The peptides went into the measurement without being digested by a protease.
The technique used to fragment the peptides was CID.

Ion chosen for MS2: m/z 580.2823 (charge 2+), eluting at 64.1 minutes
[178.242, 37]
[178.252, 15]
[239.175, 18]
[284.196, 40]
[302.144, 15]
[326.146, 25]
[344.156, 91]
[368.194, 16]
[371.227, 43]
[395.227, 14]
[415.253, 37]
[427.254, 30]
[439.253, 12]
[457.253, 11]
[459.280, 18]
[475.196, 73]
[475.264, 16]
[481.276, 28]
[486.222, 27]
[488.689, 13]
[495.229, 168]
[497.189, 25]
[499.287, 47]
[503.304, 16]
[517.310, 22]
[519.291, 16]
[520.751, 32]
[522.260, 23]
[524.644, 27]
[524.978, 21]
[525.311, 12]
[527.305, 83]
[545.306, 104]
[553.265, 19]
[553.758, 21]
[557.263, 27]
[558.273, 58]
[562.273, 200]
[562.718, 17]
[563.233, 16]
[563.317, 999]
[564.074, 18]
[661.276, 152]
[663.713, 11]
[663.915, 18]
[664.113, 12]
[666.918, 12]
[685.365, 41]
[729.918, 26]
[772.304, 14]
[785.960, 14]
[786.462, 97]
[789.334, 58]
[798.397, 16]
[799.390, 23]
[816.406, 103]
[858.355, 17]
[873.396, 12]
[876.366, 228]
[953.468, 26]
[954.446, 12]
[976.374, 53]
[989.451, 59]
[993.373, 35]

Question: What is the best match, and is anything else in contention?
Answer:
1) GLLSQWMHST - confident, 99%

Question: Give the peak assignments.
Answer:
284.196	b3
326.146	y3-18
344.156	y3
371.227	b4
475.196	y4
481.276	b5-18
486.222	y8-18^2
495.229	y8^2
499.287	b5
520.751	b9^2
661.276	y5
685.365	b6
772.304	y6-17
789.334	y6
798.397	b7-18
816.406	b7
858.355	y7-18
876.366	y7
953.468	b8
989.451	y8

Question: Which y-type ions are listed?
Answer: y3, y4, y5, y6, y7 and y8.

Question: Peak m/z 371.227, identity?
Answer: The ion observed at m/z 371.227 is b4. It represents the first 4 residues (GLLS), charge 1+.